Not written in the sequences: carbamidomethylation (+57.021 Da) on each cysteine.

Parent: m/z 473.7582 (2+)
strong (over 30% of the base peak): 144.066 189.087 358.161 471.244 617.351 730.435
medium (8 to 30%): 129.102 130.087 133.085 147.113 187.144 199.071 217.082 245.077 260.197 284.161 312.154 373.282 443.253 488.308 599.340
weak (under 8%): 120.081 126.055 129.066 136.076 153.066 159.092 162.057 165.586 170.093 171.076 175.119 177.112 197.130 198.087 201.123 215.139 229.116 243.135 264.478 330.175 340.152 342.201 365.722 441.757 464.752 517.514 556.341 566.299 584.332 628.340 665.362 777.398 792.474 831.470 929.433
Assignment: DTLEDLIK
Confidence: confident, 99%
Modified residues: none
Formula: C41H71N9O16
Monoisotopic mass: 945.5019 Da
Error: -0.0 ppm
Explained intensity: 79%
Cleavages seen: 6 of 7
Observed mass: 945.502 Da
Fragment matches: 129.102 y1-H2O; 130.087 y1-NH3; 147.113 y1; 187.144 TL-CO internal; 189.087 a2; 197.130 TL-H2O internal; 199.071 b2-H2O; 201.123 DL-CO internal; 215.139 TL internal; 217.082 b2; 229.116 DL internal; 243.135 LE internal; 245.077 ED internal; 260.197 y2; 312.154 b3-H2O; 340.152 LED-H2O internal; 342.201 DLI internal; 358.161 LED internal; 365.722 y6 2+; 373.282 y3; 464.752 precursor-H2O 2+; 471.244 LEDL internal; 488.308 y4; 599.340 y5-H2O; 617.351 y5; 730.435 y6

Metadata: The study covers Spodoptera frugiperda and Trichoplusia ni. Recorded for this sample: strain: High Five; material: cells; extract: tryptic peptides, high pH reversed-phase prefractionated; method: MaxQuant Andromeda peak list, HCD FTMS. Protease used: trypsin. Where isotope peaks gave a fragment's charge, it was converted to its singly charged m/z.